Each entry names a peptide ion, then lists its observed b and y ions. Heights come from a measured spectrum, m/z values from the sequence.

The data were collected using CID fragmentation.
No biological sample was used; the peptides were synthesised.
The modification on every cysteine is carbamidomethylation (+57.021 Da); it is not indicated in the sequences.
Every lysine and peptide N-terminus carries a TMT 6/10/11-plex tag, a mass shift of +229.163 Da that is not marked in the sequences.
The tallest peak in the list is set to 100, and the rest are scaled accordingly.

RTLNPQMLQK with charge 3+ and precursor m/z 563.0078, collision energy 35
244.163:4.8 <b2 2+>
252.671:1.6 <y2 2+>
300.705:6.5 <b3 2+>
309.213:3.2 <y3 2+>
357.727:16.1 <b4 2+>
374.733:1.6 <y4 2+>
376.276:59.7 <y1>
386.271:3.2 <b1>
406.253:8.1 <b5 2+>
470.282:100.0 <b6 2+>
487.319:37.1 <b2>
504.334:53.2 <y2>
535.803:64.5 <b7 2+>
544.310:40.3 <y7 2+>
592.345:33.9 <b8 2+>
600.403:8.1 <b3>
617.418:46.8 <y3>
651.376:1.6 <y9 2+>
656.374:33.9 <b9 2+>
714.446:21.0 <b4>
748.459:37.1 <y4>
876.517:1.6 <y5>
939.557:6.5 <b6>
973.570:8.1 <y6>
1070.598:4.8 <b7>
1183.682:3.2 <b8>

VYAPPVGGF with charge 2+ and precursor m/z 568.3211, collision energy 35
166.086:10.3 <y1>
223.108:15.4 <y2>
280.129:35.9 <y3>
329.239:7.7 <b1>
379.198:7.7 <y4>
476.250:15.4 <y5>
492.302:46.2 <b2>
563.339:25.6 <b3>
573.303:82.1 <y6>
644.340:7.7 <y7>
660.392:2.6 <b4>
807.404:2.6 <y8>
856.513:100.0 <b6>
913.534:41.0 <b7>
970.556:20.5 <b8>

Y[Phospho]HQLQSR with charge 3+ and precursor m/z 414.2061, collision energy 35
131.579:1.0 <y2 2+>
175.119:13.0 <y1>
195.608:2.0 <y3 2+>
262.151:21.0 <y2>
305.633:56.0 <b2 2+>
316.180:10.0 <y5 2+>
369.662:100.0 <b3 2+>
384.709:9.0 <y6 2+>
390.210:49.0 <y3>
426.204:13.0 <b4 2+>
473.200:4.0 <b1>
490.234:18.0 <b5 2+>
503.294:59.0 <y4>
533.750:7.0 <b6 2+>
610.259:59.0 <b2>
631.352:24.0 <y5>
738.317:3.0 <b3>
851.401:1.0 <b4>

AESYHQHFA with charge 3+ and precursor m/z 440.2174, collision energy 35
237.123:11.0 <y2>
320.154:7.0 <y5 2+>
374.182:3.0 <y3>
401.685:14.0 <y6 2+>
409.206:9.0 <b5 2+>
430.250:12.0 <b2>
473.235:12.0 <b6 2+>
502.241:3.0 <y4>
517.282:5.0 <b3>
541.764:100.0 <b7 2+>
615.299:4.0 <b8 2+>
639.300:3.0 <y5>
680.345:8.0 <b4>
817.404:2.0 <b5>
945.463:4.0 <b6>

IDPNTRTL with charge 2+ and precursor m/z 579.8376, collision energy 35
343.254:5.0 <b1>
458.281:100.0 <b2>
463.766:7.0 <b6 2+>
514.290:5.0 <b7 2+>
669.377:3.0 <b4>
701.394:99.0 <y6>
770.425:1.0 <b5>
816.421:3.0 <y7>

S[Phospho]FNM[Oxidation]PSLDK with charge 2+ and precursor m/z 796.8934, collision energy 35
376.276:100.0 <y1>
397.169:14.0 <b1>
491.303:16.0 <y2>
544.237:2.0 <b2>
598.813:2.0 <y8 2+>
604.387:7.0 <y3>
658.280:30.0 <b3>
691.419:4.0 <y4>
788.472:92.0 <y5>
805.315:18.0 <b4>
902.368:2.0 <b5>
935.507:14.0 <y6>
989.400:1.0 <b6>
1049.550:8.0 <y7>
1102.484:5.0 <b7>
1196.618:17.0 <y8>
1217.511:49.0 <b8>

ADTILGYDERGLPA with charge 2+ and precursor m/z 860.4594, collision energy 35
301.207:4.0 <b1>
416.234:37.0 <b2>
489.238:3.0 <y9 2+>
513.314:11.0 <y5>
517.282:15.0 <b3>
602.322:8.0 <y11 2+>
630.366:24.0 <b4>
642.357:93.0 <y6>
652.846:2.0 <y12 2+>
682.356:21.0 <b10 2+>
710.359:2.0 <y13 2+>
710.867:17.0 <b11 2+>
743.450:30.0 <b5>
757.384:6.0 <y7>
767.409:67.0 <b12 2+>
800.472:13.0 <b6>
815.936:29.0 <b13 2+>
920.447:4.0 <y8>
963.535:11.0 <b7>
977.469:27.0 <y9>
1078.562:100.0 <b8>
1090.553:26.0 <y10>
1203.637:8.0 <y11>
1207.604:8.0 <b9>
1304.684:35.0 <y12>
1419.711:10.0 <y13>
1420.727:4.0 <b11>
1533.811:6.0 <b12>

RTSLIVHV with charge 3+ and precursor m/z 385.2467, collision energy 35
118.086:2.0 <y1>
255.145:5.0 <y2>
290.694:1.0 <y5 2+>
344.221:2.0 <b4 2+>
354.214:2.0 <y3>
400.763:9.0 <b5 2+>
450.297:100.0 <b6 2+>
467.298:2.0 <y4>
518.827:63.0 <b7 2+>
800.519:3.0 <b5>
899.588:3.0 <b6>

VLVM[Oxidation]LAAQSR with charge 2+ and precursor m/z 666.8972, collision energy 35
262.151:4.6 <y2>
329.239:100.0 <b1>
390.210:9.2 <y3>
442.323:91.9 <b2>
446.239:1.1 <y8 2+>
461.247:23.0 <y4>
532.284:24.1 <y5>
541.391:89.6 <b3>
645.368:65.5 <y6>
688.427:26.4 <b4>
792.403:33.3 <y7>
801.511:19.5 <b5>
872.548:26.4 <b6>
891.472:36.8 <y8>
943.585:20.7 <b7>
1004.556:70.1 <y9>
1071.643:12.6 <b8>
1158.675:9.2 <b9>

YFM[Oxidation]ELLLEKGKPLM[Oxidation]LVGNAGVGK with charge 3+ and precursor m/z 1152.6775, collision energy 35
831.489:60.0 <y7>
908.050:20.0 <y14 2+>
930.557:20.0 <y8>
1028.610:100.0 <b11 2+>
1043.641:20.0 <y9>
1086.679:80.0 <y15 2+>
1133.678:40.0 <b13 2+>
1207.742:40.0 <y17 2+>
1264.284:20.0 <y18 2+>
1313.272:20.0 <b16 2+>
1400.813:60.0 <y12>
1512.368:40.0 <b21 2+>
1641.933:20.0 <b9>

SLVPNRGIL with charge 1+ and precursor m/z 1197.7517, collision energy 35
430.286:38.0 <b2>
458.309:3.0 <y4>
529.355:100.0 <b3>
572.352:1.0 <y5>
626.407:1.0 <b4>
669.404:28.0 <y6>
740.450:8.0 <b5>
768.473:13.0 <y7>
881.557:11.0 <y8>
896.552:44.0 <b6>
953.573:11.0 <b7>
1066.657:36.0 <b8>

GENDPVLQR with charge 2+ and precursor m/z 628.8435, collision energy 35
416.262:3.0 <y3>
515.330:3.0 <y4>
530.277:2.0 <b3>
612.383:100.0 <y5>
645.304:89.0 <b4>
841.425:7.0 <b6>
954.509:3.0 <b7>
1082.568:3.0 <b8>

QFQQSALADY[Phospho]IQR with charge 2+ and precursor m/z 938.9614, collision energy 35
303.178:3.0 <y2>
358.229:17.0 <b1>
416.262:4.0 <y3>
505.297:15.0 <b2>
515.242:2.0 <y8 2+>
558.758:3.0 <y9 2+>
622.787:2.0 <y10 2+>
633.356:29.0 <b3>
659.291:100.0 <y4>
686.816:3.0 <y11 2+>
760.351:4.0 <y12 2+>
761.414:35.0 <b4>
774.318:21.0 <y5>
845.355:48.0 <y6>
848.446:27.0 <b5>
919.484:44.0 <b6>
958.439:30.0 <y7>
1029.476:24.0 <y8>
1032.568:52.0 <b7>
1103.605:31.0 <b8>
1116.509:37.0 <y9>
1218.632:99.0 <b9>
1372.626:2.0 <y11>
1461.661:7.0 <b10>
1519.694:28.0 <y12>
1574.745:7.0 <b11>
1702.804:15.0 <b12>

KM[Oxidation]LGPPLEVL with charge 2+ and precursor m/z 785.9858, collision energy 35
501.315:3.0 <b5 2+>
549.841:3.0 <b6 2+>
570.350:1.0 <y5>
587.428:4.0 <b1>
606.383:16.0 <b7 2+>
667.403:14.0 <y6>
670.904:100.0 <b8 2+>
720.438:86.0 <b9 2+>
724.424:3.0 <y7>
734.464:3.0 <b2>
847.548:5.0 <b3>
904.569:13.0 <b4>